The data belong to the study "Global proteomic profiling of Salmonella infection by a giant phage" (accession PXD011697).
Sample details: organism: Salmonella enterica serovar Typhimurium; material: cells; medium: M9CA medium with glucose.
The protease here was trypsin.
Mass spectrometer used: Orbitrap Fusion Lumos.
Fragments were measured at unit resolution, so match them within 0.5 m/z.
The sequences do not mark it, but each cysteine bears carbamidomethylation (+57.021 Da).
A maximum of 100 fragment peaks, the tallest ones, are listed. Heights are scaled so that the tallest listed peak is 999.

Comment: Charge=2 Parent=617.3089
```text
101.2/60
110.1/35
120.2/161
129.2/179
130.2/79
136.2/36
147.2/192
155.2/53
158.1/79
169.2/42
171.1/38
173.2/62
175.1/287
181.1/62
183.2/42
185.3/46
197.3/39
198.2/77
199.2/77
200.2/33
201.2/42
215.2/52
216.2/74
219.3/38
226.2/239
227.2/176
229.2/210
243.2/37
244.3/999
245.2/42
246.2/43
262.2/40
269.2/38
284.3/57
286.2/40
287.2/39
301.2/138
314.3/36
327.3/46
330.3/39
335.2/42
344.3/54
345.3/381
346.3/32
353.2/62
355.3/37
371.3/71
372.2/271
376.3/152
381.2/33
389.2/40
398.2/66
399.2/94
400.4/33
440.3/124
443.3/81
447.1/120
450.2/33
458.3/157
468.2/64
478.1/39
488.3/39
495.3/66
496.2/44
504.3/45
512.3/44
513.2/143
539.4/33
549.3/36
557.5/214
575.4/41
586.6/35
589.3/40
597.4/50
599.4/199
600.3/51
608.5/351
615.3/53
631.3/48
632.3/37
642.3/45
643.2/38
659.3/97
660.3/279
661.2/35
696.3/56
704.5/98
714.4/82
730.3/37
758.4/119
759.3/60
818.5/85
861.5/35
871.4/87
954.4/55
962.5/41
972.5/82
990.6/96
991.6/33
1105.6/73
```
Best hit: QDGDNFVLTPK (0.99)
Error: -0.4 ppm | Share of listed intensity explained: 53% | Cleavages seen: 9 of 10
Explained peaks: 147.2 [y1]; 244.3 [y2]; 345.3 [y3]; 458.3 [y4]; 557.5 [y5]; 704.5 [y6]; 818.5 [y7]; 1105.6 [y10]; 301.2 [b3]; 129.2 [y1-H2O]; 327.3 [y3-H2O]; 440.3 [y4-H2O]; 539.4 [y5-H2O]; 284.3 [b3-NH3]; 398.2 [b4-H2O]; 399.2 [b4-NH3]; 512.3 [b5-H2O]; 513.2 [b5-NH3]; 659.3 [b6-H2O]; 660.3 [b6-NH3]; 758.4 [b7-H2O]; 871.4 [b8-H2O]; 972.5 [b9-H2O]; 101.2 [a1]; 216.2 [a2]; 861.5 [a8]; 226.2 [y2-H2O or b2-H2O]; 990.6 [y9 or b9]; 608.5 [p-H2O 2+]; 120.2 [F immonium]; 400.4 [b4-NH3 isotope]; 661.2 [b6-NH3 isotope]